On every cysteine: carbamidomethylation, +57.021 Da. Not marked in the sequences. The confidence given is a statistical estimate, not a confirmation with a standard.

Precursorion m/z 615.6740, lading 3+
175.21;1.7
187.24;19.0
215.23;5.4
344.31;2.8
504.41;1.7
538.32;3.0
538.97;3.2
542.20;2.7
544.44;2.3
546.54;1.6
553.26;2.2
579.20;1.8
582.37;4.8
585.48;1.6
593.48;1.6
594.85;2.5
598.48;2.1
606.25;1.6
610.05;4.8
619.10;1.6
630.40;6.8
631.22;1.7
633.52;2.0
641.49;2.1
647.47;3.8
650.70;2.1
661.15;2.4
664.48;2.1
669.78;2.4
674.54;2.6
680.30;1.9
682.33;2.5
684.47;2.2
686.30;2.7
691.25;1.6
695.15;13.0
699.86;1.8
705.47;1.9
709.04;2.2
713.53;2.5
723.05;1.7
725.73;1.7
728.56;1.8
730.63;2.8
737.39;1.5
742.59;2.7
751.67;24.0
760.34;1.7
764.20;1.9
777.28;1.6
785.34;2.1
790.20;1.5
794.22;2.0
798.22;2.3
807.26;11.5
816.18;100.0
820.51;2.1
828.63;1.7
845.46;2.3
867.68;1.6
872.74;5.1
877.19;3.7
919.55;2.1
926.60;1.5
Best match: TIELEALRGTKESLER
Certainty: 0.99
Modified residues: none
Calculated mass: 1844.0003 Da
Precursor mass error: -0.1 ppm
Cleavages seen: 8 of 15
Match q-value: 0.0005
From protein: Neurofilament heavy polypeptide (NEFH, A0A6J0UED7)
Precursor neutral mass: 1844.000 Da
Order not shown by the fragments: L7-R8, G9-K11, E12-R16
Fragment ions: 633.52 [y5], 919.55 [y8], 594.85 [y10(2+)], 630.40 [y11(2+)], 695.15 [y12(2+)], 751.67 [y13(2+)], 816.18 [y14(2+)], 872.74 [y15(2+)], 215.23 [b2], 344.31 [b3], 845.46 [y7-NH3], 187.24 [a2], 807.26 [y14-H2O(2+) or y14-NH3(2+)]

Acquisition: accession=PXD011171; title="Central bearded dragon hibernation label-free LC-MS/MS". Derived from Pogona vitticeps. Digestion of the proteins employed trypsin. For these measurements the instrument was Orbitrap Fusion Lumos. Fragments were measured at unit resolution, so match them within 0.5 m/z.